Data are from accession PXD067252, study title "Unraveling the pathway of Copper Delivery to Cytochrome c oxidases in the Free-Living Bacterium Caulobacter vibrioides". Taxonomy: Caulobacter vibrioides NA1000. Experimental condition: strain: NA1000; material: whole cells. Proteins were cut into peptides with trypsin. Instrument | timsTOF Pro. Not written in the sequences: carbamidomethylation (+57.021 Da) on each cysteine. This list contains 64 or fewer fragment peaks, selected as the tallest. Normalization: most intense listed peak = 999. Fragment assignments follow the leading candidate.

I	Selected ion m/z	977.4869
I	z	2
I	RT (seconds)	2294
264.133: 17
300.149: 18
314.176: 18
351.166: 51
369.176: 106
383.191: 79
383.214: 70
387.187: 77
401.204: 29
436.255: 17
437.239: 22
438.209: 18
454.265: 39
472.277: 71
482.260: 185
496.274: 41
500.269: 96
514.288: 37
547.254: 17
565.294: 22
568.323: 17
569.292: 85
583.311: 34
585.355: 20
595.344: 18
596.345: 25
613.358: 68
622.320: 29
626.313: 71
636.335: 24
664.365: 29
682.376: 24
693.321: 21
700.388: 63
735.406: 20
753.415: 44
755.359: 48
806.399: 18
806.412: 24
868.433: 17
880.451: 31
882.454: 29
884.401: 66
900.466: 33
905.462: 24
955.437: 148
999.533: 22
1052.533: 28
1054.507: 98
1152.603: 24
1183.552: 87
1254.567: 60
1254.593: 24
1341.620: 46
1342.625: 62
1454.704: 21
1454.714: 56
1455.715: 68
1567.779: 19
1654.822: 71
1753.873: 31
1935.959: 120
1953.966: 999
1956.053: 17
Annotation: 383.21 = y3 | 569.29 = y4 | 626.31 = y5 | 755.36 = y6 | 884.40 = y7 | 955.44 = y8 | 1054.51 = y9 | 1183.55 = y10 | 1254.59 = y11 | 1341.62 = y12 | 1454.70 = y13 | 1567.78 = y14 | 1654.82 = y15 | 1753.87 = y16 | 387.19 = b4 | 500.27 = b5 | 613.36 = b6 | 700.39 = b7 | 900.47 = b9 | 999.53 = b10 | 868.43 = y16-H2O++ | 369.18 = b4-H2O | 482.26 = b5-H2O | 595.34 = b6-H2O | 682.38 = b7-H2O | 753.42 = b8-H2O | 882.45 = b9-H2O | 472.28 = a5 | 1953.97 = precursor | 401.20 = internal LSAE | 1342.63 = y12 isotope
Likeliest peptide: EAVSILSAEVAEEGWHAR, 99%
Modified residues: none
Chemical formula: C85H132N24O29
Monoisotopic mass: 1952.9592 Da
Precursor mass error: +0.0 ppm
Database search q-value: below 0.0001
Source protein: tRNA pseudouridine synthase A (truA, B8GYF0)
Organism: Caulobacter vibrioides